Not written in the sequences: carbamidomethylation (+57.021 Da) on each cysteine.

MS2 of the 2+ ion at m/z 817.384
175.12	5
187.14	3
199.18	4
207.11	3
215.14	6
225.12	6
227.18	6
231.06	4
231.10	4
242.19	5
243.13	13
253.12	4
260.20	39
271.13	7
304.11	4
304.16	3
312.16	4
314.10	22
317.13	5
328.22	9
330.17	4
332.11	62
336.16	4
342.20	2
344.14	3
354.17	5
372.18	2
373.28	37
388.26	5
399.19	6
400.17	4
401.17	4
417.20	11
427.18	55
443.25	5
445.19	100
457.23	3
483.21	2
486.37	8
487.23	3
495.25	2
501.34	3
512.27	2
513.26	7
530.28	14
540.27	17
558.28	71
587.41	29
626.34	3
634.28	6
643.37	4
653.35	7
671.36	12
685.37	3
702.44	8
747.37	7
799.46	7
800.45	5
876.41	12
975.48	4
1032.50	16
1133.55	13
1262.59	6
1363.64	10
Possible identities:
- [+42.0106]-EVTETGVELSNEER (65%)
Observed mass: 1632.753 Da
Annotation:
ion	m/z
y1	175.12
a2	243.13
b2-H2O	253.12
b2	271.13
y2	304.16
internal VTE-H2O	312.16
internal VTE	330.17
internal VEL	342.20
b3-H2O	354.17
b3	372.18
b4-H2O	483.21
y5	634.28
y6	747.37
y7	876.41
y8	975.48
y9	1032.50
y10	1133.55
y11	1262.59
y12	1363.64

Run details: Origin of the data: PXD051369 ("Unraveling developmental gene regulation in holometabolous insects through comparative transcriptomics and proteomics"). Source organism: Bombyx mori. Conditions of this sample: material: whole animal; time: pupa, day 3 post-pupation; stage: pupa. The sample was digested using trypsin. Note that the data were acquired on Orbitrap Exploris 480 with HCD fragmentation.